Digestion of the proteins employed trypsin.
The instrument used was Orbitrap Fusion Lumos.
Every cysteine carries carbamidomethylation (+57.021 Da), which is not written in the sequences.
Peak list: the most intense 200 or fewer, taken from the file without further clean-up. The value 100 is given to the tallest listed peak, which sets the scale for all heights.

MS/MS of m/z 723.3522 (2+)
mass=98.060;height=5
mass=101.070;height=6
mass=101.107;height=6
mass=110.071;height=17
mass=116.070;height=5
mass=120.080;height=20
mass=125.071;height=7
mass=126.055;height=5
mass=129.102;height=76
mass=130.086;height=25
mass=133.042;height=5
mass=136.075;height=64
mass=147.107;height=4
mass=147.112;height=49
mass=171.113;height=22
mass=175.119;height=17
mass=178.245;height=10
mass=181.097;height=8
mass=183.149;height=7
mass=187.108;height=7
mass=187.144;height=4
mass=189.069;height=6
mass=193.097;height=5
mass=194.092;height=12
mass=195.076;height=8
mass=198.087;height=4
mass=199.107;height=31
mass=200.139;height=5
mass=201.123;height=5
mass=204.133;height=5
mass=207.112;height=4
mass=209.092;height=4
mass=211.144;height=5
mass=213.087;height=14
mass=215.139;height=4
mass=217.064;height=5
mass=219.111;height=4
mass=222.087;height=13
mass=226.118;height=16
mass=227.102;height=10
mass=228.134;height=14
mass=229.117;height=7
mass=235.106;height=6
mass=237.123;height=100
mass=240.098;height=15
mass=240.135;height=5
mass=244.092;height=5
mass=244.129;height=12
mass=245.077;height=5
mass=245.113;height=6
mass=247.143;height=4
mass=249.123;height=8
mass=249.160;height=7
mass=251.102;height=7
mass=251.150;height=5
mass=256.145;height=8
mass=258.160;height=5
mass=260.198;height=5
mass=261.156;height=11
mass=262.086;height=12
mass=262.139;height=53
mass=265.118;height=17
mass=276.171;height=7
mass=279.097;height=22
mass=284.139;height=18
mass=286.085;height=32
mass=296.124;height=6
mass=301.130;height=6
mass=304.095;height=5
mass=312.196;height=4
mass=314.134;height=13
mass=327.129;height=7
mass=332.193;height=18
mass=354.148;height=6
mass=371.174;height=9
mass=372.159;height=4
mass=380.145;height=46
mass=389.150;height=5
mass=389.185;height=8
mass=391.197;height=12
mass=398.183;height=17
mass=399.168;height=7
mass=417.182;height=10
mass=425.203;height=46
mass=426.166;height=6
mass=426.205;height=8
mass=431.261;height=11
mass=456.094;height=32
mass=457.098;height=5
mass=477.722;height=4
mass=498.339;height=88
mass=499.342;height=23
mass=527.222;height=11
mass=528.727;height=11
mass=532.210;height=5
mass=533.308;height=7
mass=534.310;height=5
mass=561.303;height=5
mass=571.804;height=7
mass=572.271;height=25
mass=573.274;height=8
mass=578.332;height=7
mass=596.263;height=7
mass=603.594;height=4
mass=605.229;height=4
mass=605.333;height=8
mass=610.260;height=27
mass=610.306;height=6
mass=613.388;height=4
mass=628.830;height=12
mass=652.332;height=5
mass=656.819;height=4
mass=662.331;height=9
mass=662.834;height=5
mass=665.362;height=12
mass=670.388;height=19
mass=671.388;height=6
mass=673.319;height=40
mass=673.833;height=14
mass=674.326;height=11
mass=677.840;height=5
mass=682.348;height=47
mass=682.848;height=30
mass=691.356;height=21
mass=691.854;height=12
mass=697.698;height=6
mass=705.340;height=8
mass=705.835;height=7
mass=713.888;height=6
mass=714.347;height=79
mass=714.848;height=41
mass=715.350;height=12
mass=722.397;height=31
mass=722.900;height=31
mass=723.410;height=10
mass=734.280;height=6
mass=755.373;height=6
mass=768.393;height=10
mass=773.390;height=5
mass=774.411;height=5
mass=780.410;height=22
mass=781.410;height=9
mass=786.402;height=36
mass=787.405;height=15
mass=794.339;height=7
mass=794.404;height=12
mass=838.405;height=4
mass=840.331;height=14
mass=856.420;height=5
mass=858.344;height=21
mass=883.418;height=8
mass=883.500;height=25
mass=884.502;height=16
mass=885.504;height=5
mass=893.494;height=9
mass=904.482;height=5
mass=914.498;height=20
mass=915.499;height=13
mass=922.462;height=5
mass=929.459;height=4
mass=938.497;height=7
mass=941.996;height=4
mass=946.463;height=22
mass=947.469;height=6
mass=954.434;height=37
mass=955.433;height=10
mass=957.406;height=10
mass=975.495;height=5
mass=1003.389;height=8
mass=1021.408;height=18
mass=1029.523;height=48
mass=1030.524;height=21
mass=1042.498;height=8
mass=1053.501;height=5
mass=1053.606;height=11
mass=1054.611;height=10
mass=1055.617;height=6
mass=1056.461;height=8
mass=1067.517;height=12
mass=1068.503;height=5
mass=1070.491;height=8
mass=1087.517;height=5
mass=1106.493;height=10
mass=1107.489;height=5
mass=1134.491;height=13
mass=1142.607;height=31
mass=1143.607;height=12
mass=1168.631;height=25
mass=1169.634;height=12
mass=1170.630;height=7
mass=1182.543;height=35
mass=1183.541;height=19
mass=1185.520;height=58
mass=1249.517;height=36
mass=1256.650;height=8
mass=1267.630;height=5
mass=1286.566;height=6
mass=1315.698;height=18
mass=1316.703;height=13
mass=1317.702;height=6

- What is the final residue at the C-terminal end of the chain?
  K (lysine).

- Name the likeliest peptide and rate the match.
  #1 [Acetyl]-M[Oxidation]NIDKLTFYDK 90%

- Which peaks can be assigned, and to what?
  {"101.11": "imm K", "120.08": "imm F", "129.10": "y1-H2O", "130.09": "y1-NH3", "136.08": "imm Y", "147.11": "y1", "240.10": "b2-CH4SO", "244.13": "y2-H2O", "245.11": "y2-NH3", "262.14": "y2", "286.09": "b2-H2O", "304.10": "b2", "389.19": "a3", "399.17": "b3-H2O", "417.18": "b3", "425.20": "y3", "426.17": "int FYD", "426.21": "y3 M+1", "532.21": "b4", "571.80": "y9²⁺", "572.27": "y4", "573.27": "y4 M+1", "628.83": "y10²⁺", "673.32": "y5", "674.33": "y5 M+1", "691.36": "p-CH4SO²⁺", "691.85": "p-CH4SO²⁺ M+1", "714.35": "p-H2O²⁺", "714.85": "p-H2O²⁺ M+1", "715.35": "p-H2O²⁺ M+2", "755.37": "b6-H2O", "768.39": "y6-H2O", "773.39": "b6", "786.40": "y6", "787.41": "y6 M+1", "856.42": "b7-H2O", "914.50": "y7", "915.50": "y7 M+1", "1029.52": "y8", "1030.52": "y8 M+1", "1142.61": "y9", "1143.61": "y9 M+1", "1256.65": "y10"}